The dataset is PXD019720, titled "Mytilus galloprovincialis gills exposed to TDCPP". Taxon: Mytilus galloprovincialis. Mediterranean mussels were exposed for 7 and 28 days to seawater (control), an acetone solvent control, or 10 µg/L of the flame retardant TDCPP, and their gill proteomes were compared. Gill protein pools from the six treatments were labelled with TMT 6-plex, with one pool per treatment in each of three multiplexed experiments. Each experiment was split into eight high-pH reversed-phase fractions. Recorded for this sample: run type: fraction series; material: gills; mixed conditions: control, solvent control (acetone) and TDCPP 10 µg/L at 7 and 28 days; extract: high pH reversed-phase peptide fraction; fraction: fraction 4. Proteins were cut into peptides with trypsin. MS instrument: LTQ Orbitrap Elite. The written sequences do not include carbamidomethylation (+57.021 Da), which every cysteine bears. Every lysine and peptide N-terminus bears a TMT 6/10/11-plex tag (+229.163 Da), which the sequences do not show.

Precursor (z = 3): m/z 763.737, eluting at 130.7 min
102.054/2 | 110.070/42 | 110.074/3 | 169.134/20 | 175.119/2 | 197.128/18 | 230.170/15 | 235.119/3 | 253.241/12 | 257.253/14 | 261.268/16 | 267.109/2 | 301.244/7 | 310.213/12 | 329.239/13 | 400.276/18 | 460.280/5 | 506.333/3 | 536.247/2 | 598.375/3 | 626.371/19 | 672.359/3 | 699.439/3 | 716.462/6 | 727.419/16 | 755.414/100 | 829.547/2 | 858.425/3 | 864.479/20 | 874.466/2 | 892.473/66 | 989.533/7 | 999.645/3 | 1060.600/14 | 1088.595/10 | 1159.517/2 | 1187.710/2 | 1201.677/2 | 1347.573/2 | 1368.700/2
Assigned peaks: 175.119: y1, 310.213: y3^2, 716.462: y4, 829.547: y5, 999.645: y7, 1187.710: y9, 329.239: b1, 460.280: b2, 672.359: b4, 858.425: b6, 1159.517: b9, 1347.573: b11, 699.439: y4-NH3, 301.244: a1, 102.054: imm(E), 230.170: cleaved tag
Best candidate: VMPDGEEDGMGIIPSKR
How sure: 90%
PTMs: only the fixed ones | Chemical formula: C92[13C]8H167N23[15N]2O31S2 | Calculated monoisotopic mass: 2288.1910 Da | Bonds covered: 12 of 16 | Protein match: Disks large protein 1 (MGAL_10B041582, A0A8B6ENN7) | Protein positions: 493-509 | Neutral mass: 2288.189 Da | Order not fixed by the main ion series: P3-D4, G5-E6, E7-D8, S15-K16